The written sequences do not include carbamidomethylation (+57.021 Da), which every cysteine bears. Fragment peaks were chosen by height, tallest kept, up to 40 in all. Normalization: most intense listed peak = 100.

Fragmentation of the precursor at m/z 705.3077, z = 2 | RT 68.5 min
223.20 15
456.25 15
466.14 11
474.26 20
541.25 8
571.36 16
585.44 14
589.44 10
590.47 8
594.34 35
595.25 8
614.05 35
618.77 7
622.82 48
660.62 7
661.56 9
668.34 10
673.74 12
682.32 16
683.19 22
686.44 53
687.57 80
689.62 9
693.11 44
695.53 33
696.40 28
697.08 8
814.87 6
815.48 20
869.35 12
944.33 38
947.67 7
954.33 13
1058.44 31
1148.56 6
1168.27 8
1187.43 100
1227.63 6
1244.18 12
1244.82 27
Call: KLDVDDEENEGF - 0.99
Mods: none
Elemental formula: C59H88N14O26
Error: +1.0 ppm
Share of listed intensity explained: 48%
Cleavages seen: 9 of 11
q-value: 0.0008
From protein: Multiple RNA-binding domain-containing protein 1 (MRD1, Q06106)
Protein positions: 876-887
Organism: Saccharomyces cerevisiae
Observed mass: 1408.601 Da
Order not fixed by the main ion series: K1-L2, D3-V4
Fragment matches:
* 1187.43 = b10
* 686.44 = b6
* 622.82 = b11(2+)
* 944.33 = b8
* 594.34 = b10(2+)
* 1058.44 = b9
* 815.48 = b7
* 571.36 = b5
* 223.20 = y2
* 456.25 = b4
* 954.33 = y8
* 466.14 = y4
* 668.34 = b6-18
* 1168.27 = y10
* 1227.63 = b11-17

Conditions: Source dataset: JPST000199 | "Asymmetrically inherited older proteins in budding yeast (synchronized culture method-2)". Sample from Saccharomyces cerevisiae. Recorded for this sample: run type: fraction series; material: mother cells; time: one synchronized cell cycle from virgin G1 cells; fraction: 1. Digested with trypsin. Recorded on LTQ Orbitrap. Fragment masses are of low resolution, good to about 0.5 m/z.